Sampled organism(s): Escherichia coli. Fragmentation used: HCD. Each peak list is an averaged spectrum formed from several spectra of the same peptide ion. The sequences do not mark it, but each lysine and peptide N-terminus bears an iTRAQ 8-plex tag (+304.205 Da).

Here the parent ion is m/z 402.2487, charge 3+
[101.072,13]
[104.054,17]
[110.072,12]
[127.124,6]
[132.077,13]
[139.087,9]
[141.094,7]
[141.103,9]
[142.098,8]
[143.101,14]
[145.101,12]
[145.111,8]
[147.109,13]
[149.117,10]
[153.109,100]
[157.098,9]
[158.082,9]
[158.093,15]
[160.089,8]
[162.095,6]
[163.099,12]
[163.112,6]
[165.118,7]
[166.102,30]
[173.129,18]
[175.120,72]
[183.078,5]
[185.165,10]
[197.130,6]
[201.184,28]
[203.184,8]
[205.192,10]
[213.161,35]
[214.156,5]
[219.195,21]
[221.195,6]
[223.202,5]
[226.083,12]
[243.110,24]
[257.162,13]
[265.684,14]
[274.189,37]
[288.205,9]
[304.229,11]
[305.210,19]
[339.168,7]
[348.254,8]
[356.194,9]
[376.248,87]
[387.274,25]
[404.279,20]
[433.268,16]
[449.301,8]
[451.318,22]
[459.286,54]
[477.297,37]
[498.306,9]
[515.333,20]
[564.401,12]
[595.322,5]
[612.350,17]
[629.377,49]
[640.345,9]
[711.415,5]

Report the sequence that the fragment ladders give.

Precursor m/z = 402.2487, charge = 3+, neutral mass = 1203.724 Da.

Starting from water plus a proton (19.018), the y series reads from the C-terminus:
y1 175.120: +156.102 = R
y2 274.189: +99.069 = V
y3 387.274: +113.085 = L/I
y4 515.333: +128.059 = Q
y5 629.377: +114.044 = N
Remainder from the last y ion to MH+: 575.35 = a stretch that the mass alone does not identify

b series | from N-terminus | start H+ (1.007):
b1 376.248: +375.241 = A with the terminal +304.21
b2 477.297: +101.049 = T

b 477.297 plus y 629.377 differs from the neutral mass plus two protons by 99.06 = V

It matches ATVNQLVR, which is 1203.724 Da by calculation. The masses do not tell L from I, so that choice is not read from the ladders.

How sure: confident, 99%
Marked peaks:
101.072,imm. Q
158.093,y1-NH3
175.120,y1
185.165,internal LV-CO
213.161,internal LV
243.110,internal NQ
257.162,y2-NH3
274.189,y2
305.210,tag ion
348.254,a1
356.194,internal NQL
376.248,b1
387.274,y3
449.301,a2
459.286,b2-H2O
477.297,b2
498.306,y4-NH3
515.333,y4
612.350,y5-NH3
629.377,y5
711.415,y6-NH3